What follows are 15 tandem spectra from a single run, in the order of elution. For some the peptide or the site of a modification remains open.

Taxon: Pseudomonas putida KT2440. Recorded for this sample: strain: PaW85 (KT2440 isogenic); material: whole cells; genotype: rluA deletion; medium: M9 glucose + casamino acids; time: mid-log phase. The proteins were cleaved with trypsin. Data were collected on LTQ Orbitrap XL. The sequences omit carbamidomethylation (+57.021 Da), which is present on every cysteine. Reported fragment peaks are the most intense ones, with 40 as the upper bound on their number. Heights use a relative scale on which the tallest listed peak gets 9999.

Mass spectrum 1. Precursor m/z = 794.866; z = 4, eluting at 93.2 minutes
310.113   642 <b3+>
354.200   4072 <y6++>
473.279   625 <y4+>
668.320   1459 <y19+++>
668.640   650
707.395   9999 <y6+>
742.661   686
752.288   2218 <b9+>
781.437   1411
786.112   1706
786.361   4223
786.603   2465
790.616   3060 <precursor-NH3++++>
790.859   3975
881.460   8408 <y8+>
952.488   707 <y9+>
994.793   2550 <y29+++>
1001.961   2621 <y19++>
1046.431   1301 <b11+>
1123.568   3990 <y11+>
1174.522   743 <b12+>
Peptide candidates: {"GHN(deam)GGGGVDFFKPHETTNAEGNASSPHNLAR": "85%"}
Modifications: deamidation on N3; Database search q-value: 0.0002

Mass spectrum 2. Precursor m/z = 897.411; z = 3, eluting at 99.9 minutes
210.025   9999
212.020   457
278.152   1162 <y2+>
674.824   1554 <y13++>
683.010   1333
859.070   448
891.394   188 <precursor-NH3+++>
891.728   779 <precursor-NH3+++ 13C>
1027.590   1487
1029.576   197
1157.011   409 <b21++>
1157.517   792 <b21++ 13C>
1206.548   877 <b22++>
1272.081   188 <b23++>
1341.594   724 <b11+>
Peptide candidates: {"DYTTDRHHTVDDRPFGGGPGMVMK isolated at M+1": "60%"}

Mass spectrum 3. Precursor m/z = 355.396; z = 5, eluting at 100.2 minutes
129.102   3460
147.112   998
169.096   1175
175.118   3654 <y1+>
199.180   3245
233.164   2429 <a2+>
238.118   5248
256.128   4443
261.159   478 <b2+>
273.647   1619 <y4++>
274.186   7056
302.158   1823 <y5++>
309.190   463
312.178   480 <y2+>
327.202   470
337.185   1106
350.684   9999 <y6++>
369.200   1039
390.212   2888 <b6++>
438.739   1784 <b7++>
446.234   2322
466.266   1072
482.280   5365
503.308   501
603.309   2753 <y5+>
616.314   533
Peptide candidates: {"LFQSFRPPVPGPHHR isolated at M+1": "99%"}
Modifications: none; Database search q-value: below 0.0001

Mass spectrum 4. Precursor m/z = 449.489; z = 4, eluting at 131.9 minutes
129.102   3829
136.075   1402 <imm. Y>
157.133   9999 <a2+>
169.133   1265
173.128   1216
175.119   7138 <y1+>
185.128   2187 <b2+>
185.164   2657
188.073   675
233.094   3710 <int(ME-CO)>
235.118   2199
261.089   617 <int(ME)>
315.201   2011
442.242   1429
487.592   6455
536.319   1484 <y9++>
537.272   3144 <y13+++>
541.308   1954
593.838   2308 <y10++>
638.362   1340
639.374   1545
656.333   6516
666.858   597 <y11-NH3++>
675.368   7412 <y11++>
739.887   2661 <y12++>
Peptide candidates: {"ALMEYDETLRGALRR isolated at M+1": "90%"}
Modifications: none; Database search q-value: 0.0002

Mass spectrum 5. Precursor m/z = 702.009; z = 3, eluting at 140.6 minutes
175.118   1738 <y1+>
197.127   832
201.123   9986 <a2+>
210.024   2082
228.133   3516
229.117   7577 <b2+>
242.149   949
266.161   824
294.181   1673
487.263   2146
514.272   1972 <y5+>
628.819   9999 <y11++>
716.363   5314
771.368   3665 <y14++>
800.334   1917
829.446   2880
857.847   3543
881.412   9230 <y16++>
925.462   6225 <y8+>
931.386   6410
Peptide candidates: {"DLIGYGNNPPHPQWPGNAR isolated at M+1": "90%"}
Modifications: none; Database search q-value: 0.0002

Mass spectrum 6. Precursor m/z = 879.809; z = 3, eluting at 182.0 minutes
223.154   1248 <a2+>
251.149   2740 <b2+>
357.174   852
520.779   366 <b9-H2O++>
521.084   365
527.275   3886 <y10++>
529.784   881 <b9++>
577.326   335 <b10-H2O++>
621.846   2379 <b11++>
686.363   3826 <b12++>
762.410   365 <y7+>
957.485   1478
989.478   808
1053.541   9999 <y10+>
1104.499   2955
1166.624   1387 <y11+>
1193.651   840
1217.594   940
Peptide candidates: {"HLHVILEDTIAEVLPGHGLQTSTR isolated at M+1": "90%"}
Modifications: none; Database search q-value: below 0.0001

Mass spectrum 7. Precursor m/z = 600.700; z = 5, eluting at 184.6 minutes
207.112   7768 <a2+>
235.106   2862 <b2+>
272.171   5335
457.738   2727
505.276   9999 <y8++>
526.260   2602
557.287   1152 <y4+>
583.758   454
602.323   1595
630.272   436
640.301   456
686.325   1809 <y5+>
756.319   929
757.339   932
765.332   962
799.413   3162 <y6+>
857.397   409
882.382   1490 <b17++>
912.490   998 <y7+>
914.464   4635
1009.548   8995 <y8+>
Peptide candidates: {"YAEAYGAN(deam)GHRVESAEGLLPLLEHCIK isolated at M+1": "90%"}
Modifications: deamidation on N8

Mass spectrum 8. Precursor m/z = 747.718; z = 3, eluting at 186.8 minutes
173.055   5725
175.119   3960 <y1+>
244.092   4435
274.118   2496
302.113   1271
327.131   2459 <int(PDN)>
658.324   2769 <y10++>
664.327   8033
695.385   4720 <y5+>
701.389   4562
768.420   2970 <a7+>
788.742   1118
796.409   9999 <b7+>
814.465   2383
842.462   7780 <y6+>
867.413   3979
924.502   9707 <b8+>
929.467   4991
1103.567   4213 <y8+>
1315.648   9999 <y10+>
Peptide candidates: {"MNRPTPVKPDNFFLMIYR isolated at M+2": "85%"}
Modifications: none; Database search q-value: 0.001

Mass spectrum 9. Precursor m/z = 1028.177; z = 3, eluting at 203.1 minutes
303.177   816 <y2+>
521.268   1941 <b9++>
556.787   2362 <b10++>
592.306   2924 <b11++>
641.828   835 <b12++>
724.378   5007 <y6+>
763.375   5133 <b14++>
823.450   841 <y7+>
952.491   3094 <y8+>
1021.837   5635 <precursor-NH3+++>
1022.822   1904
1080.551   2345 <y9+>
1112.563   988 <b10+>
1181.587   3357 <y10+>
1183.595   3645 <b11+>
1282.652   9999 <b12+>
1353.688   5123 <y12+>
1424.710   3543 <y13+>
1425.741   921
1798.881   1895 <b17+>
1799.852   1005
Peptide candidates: {"QRVETEQVAAAVN(deam)QMAATTQEVANHVQR isolated at M+2": "60%", "QRVETEQVAAAVNQ(deam)MAATTQEVANHVQR isolated at M+2": "25%"}

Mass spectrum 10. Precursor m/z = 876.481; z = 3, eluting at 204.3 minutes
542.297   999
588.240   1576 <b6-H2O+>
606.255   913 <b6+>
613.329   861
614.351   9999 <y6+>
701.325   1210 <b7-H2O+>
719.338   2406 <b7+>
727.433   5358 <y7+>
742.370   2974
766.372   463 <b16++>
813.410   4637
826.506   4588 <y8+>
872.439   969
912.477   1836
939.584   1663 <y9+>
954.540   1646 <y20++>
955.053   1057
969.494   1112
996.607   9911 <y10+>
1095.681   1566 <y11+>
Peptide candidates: {"SATQSMIPSKTGAAEAVGLVLPELAGK isolated at M+1": "85%"}
Modifications: none; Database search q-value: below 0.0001

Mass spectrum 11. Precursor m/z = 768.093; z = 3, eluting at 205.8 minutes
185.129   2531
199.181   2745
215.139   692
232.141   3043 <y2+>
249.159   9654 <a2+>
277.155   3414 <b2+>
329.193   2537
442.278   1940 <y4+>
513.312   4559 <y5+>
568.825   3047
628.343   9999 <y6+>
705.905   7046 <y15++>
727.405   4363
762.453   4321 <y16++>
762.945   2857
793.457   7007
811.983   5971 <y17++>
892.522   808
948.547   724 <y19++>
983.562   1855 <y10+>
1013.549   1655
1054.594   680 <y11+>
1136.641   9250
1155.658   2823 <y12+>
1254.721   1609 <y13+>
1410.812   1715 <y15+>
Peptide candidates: {"IYECIVIGVVTAGGKIDAPIGR isolated at M+1": "99%"}
Modifications: only the fixed ones; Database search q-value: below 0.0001

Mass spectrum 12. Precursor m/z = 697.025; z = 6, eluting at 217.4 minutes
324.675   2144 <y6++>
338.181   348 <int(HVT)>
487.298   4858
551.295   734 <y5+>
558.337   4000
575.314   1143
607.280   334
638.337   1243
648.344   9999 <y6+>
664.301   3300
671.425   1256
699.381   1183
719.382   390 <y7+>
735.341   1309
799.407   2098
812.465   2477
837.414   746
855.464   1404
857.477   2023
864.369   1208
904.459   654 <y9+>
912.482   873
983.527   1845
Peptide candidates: {"ATLLN(deam)KPVDWTQLDHVTSACAEAAPQLAGIVNAAPSAAFR isolated at M+1": "30%", "ATLLNKPVDWTQLDHVTSACAEAAPQLAGIVNAAPSAAFR isolated at M+2": "10%", "ATLLNKPVDWTQLDHVTSACAEAAPQ(deam)LAGIVNAAPSAAFR isolated at M+1": "10%", "ATLLNKPVDWTQ(deam)LDHVTSACAEAAPQLAGIVNAAPSAAFR isolated at M+1": "10%"}
The 1 Da shift has two readings: isotope or deamidation.

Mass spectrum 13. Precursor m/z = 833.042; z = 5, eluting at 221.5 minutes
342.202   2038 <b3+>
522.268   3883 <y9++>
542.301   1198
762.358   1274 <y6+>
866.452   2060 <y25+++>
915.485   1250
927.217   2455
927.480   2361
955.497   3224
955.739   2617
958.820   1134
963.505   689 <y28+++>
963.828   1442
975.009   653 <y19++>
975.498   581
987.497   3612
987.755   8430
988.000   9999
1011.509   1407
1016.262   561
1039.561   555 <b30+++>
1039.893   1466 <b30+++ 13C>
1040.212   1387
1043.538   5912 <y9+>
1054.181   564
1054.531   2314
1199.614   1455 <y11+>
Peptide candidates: {"VLELANDKFQLGFSLAHDVIGGAAIDKHGVPLADETLER isolated at M+2": "55%"}

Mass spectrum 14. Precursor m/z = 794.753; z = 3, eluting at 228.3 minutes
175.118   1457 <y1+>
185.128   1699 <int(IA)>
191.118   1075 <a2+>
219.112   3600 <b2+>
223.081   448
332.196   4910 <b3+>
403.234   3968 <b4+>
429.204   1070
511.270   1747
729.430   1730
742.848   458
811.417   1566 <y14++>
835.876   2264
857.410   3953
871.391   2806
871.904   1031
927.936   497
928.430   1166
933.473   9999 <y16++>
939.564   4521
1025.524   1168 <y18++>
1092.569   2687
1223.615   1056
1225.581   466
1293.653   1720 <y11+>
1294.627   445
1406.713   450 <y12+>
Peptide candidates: {"AFIALPFSQLSQDELKAEFAR isolated at M+1": "90%"}
Modifications: none; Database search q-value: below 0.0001

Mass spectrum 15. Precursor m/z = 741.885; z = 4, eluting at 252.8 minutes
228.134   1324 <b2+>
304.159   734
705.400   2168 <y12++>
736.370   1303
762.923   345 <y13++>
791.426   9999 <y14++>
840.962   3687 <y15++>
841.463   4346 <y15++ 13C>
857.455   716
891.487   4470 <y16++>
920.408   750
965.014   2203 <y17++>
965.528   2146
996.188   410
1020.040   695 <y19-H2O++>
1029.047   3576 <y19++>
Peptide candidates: {"LNMGSQYLGAFTVGDQLLWGAAEPLRR isolated at M+1": "60%", "LNMGSQYIGAFTVGDQLLWGAAEPLRR isolated at M+1": "25%"}
The I/L forms fit the peaks equally well.